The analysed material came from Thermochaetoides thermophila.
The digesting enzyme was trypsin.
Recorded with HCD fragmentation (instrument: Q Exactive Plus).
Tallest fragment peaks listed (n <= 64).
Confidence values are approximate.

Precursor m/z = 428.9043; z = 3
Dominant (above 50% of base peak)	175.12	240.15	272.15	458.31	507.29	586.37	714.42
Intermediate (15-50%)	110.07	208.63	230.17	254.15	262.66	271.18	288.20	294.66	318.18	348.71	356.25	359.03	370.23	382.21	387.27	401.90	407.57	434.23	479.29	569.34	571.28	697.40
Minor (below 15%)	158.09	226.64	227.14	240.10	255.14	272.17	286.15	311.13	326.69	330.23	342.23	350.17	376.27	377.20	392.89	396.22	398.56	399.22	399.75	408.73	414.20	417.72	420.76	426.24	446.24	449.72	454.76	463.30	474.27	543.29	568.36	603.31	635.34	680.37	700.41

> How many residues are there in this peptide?
9 amino acid residues.

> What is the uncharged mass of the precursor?
Computed: 1283.691 Da. Method: (m/z − 1.00728) × 3.

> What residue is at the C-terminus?
Arginine, symbol R.

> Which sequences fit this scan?
[TMT6plex]-M[Oxidation]GHQQAVLR, almost certain

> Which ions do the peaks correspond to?
175.12 y1
288.20 y2
387.27 y3
458.31 y4
586.37 y5
714.42 y6
426.24 y7^2+
454.76 y8^2+
377.20 b1
434.23 b2
571.28 b3
286.15 b3^2+
350.17 b4^2+
414.20 b5^2+
449.72 b6^2+
158.09 y1-NH3
271.18 y2-NH3
569.34 y5-NH3
697.40 y6-NH3
446.24 y8-NH3^2+
370.23 b2-CH4SO
507.29 b3-CH4SO
635.34 b4-CH4SO
543.29 a3
407.57 p-CH4SO^3+
110.07 imm(H)
230.17 whole tag

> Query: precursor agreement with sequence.
The theoretical value, m/z 428.9063, yields a relative error of -4.7 ppm.

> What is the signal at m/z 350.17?
You are looking at b4^2+ at m/z 350.17, which corresponds to the first 4 residues (MGHQ), charge 2+.

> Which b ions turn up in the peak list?
b1, b2, b3, b4, b5 and b6.

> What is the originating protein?
Endodeoxyribonuclease-like protein (CTHT_0030030, G0S8I7, Chaetomium thermophilum), residues 235 to 243.